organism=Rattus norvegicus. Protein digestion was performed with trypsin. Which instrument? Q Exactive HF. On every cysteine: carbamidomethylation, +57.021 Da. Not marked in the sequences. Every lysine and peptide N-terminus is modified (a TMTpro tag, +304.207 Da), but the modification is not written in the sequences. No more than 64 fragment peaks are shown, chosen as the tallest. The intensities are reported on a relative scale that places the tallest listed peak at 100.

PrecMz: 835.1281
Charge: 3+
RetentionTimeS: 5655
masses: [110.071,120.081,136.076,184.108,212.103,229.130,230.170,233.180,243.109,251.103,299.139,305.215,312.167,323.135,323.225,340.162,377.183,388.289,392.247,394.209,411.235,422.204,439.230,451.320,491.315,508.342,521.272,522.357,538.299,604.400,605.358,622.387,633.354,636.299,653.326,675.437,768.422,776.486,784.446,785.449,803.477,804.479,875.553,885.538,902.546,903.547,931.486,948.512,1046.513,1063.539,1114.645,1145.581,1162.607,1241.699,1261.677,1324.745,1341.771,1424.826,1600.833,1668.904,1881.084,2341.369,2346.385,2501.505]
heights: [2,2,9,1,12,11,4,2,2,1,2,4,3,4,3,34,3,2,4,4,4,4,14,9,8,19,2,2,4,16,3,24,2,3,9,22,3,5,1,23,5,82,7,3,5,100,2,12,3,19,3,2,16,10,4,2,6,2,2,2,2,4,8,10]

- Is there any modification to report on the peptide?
  No modification to report.

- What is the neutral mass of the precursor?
  The neutral mass is 2502.362 Da, from (m/z − 1.00728) × 3.

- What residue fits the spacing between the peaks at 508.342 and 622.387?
  Subtraction gives 114.045, which matches the residue mass of asparagine (N) (114.043).

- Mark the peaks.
  136.08 [immonium Y] | 184.11 [int. PN-CO] | 212.10 [int. PN] | 243.11 [int. NQ] | 305.22 [whole tag] | 340.16 [int. PNQ] | 392.25 [b1] | 439.23 [int. VPNQ] | 451.32 [y1] | 491.32 [b2] | 508.34 [y2] | 538.30 [int. PNQVV] | 604.40 [b3] | 605.36 [y3-NH3] | 622.39 [y3] | 653.33 [int. PNQVVD] | 675.44 [b4] | 768.42 [y4-NH3] | 776.49 [a5] | 785.45 [y4] | 804.48 [b5] | 875.55 [a6] | 885.54 [b6-H2O] | 903.55 [b6] | 931.49 [y5-NH3] | 948.51 [y5] | 1046.51 [y6-NH3] | 1063.54 [y6] | 1114.65 [b8] | 1145.58 [y7-NH3] | 1162.61 [y7] | 1261.68 [y8] | 1324.75 [b10-NH3] | 1341.77 [b10] | 1600.83 [y11]

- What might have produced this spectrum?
  SVLAEVPNQVVDYYNGK, 0.99

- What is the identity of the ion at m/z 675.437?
  The ion b4 gives the peak at m/z 675.437; it corresponds to the first 4 residues (SVLA), charge 1+.

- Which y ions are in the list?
  y1, y2, y3, y4, y5, y6, y7, y8 and y11.

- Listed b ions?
  b1, b2, b3, b4, b5, b6, b8 and b10.

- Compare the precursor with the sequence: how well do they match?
  Theoretical m/z = 835.1278, thus error = +0.4 ppm.